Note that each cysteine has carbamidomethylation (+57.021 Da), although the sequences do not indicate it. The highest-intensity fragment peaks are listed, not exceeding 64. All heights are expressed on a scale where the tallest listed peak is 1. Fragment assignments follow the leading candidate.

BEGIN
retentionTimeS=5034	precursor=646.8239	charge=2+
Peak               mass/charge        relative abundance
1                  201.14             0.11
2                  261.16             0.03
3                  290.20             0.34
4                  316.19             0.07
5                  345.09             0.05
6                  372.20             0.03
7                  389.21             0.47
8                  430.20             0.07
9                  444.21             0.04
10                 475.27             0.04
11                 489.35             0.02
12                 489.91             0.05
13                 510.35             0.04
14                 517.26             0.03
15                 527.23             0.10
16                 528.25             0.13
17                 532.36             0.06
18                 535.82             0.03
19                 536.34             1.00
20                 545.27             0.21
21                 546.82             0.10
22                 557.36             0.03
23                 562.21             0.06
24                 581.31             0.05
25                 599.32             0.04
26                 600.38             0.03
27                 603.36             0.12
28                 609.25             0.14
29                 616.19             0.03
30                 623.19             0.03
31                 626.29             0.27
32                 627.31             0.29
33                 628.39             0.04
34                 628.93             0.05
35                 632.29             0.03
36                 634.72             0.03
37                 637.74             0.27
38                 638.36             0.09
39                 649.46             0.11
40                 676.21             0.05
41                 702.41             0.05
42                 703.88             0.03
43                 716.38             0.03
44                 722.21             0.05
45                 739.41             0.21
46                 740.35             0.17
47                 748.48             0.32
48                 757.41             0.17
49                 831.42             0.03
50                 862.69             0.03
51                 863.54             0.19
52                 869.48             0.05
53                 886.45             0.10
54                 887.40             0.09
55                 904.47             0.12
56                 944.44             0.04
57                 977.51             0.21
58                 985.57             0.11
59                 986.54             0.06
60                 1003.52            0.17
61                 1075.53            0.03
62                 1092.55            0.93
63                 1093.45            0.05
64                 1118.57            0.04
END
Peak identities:
290.20: y2 +DR
389.21: y3 +V
536.34: y4 +F
649.46: y5 +L
748.48: y6 +V
863.54: y7 +D
977.51: y8 +N
489.35: y8++
1092.55: y9 +D
546.82: y9++
603.36: y10++ +I
201.14: b2 +SI
316.19: b3 +D
430.20: b4 +N
545.27: b5 +D
757.41: b7 +VL
904.47: b8 +F
1003.52: b9 +V
1118.57: b10 +D
372.20: y3-NH3
632.29: y5-NH3
1075.53: y9-NH3
527.23: b5-H2O
528.25: b5-NH3
626.29: b6-H2O
627.31: b6-NH3
739.41: b7-H2O
886.45: b8-H2O
985.57: b9-H2O
517.26: a5
637.74: precursor-H2O++
628.39: b6-NH3 M+1
1093.45: y9 M+1
Interpretation: SIDNDVLFVDR (confident, 99%)
Modifications: none | Molecular formula: C56H89N15O20 | Theoretical neutral mass: 1291.6408 Da | Intensity explained: 80% | Bonds covered: 10 of 10 | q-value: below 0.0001 | Protein match: Phosphofructokinase domain-containing protein (AB1Y20_001010, A0AB34K6H5) | Protein positions: 357-367 | Species: Prymnesium parvum | Neutral mass: 1291.633 Da | Residues whose order the peaks leave open: none

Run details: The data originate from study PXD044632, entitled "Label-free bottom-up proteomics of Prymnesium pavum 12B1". In terms of species, the sample is from Prymnesium parvum. Recorded for this sample: strain: 12B1; material: lyophilized cell pellet; extract: tryptic peptides (urea/SDS lysate). The digesting enzyme was trypsin. Fragmentation: CID; instrument: Orbitrap Fusion. Fragment masses are of low resolution, good to about 0.5 m/z.